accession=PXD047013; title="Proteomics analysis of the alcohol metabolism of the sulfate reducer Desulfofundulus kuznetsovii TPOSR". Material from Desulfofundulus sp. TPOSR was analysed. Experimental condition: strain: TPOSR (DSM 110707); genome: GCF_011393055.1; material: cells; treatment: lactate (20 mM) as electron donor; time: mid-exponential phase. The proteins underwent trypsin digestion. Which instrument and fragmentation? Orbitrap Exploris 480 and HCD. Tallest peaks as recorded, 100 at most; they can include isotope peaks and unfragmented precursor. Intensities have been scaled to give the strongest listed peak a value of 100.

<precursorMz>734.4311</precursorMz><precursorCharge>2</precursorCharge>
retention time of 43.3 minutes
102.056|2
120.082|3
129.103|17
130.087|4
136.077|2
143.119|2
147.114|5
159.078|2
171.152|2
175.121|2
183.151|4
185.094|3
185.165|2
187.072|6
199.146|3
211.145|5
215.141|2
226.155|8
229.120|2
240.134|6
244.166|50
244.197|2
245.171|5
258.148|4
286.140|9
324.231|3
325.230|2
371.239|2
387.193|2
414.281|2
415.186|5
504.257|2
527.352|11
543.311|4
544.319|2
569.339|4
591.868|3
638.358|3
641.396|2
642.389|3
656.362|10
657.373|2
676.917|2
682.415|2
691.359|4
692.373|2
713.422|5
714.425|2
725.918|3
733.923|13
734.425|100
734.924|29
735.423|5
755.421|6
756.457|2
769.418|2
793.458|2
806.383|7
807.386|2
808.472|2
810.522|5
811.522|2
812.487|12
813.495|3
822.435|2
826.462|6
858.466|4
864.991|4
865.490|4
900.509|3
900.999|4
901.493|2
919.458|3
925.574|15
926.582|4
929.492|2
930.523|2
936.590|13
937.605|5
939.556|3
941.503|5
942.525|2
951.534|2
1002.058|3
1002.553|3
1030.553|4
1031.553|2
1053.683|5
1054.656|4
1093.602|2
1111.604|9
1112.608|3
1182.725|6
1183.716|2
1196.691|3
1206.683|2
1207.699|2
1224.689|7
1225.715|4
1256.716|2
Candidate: DAVEKLVADLGIPK (secure)
Mods: none; Formula: C66H114N16O21; Bonds covered: 12 of 13; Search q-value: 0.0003; Precursor neutral mass: 1466.848 Da; Order not fixed by the main ion series: L10-G11
What each peak is: 102.056 = imm(E), 129.103 = y1-H2O, 130.087 = y1-NH3, 147.114 = y1, 159.078 = a2, 183.151 = int(IP-CO), 187.072 = b2, 211.145 = int(IP), 226.155 = y2-H2O, 229.120 = int(VE), 244.166 = y2, 245.171 = y2 isotope, 258.148 = a3, 286.140 = b3, 415.186 = b4, 527.352 = y5, 591.868 = y11++, 638.358 = b6-H2O, 641.396 = y12++, 642.389 = y6, 656.362 = b6, 676.917 = y13++, 713.422 = y7, 714.425 = y7 isotope, 725.918 = precursor-NH3++, 734.425 = precursor++, 734.924 = precursor++ isotope, 735.423 = precursor++ 2nd isotope, 755.421 = b7, 808.472 = b8-H2O, 812.487 = y8, 813.495 = y8 isotope, 826.462 = b8, 925.574 = y9, 926.582 = y9 isotope, 941.503 = b9, 1053.683 = y10, 1093.602 = b11-H2O, 1111.604 = b11, 1112.608 = b11 isotope, 1182.725 = y11, 1196.691 = a12, 1206.683 = b12-H2O, 1224.689 = b12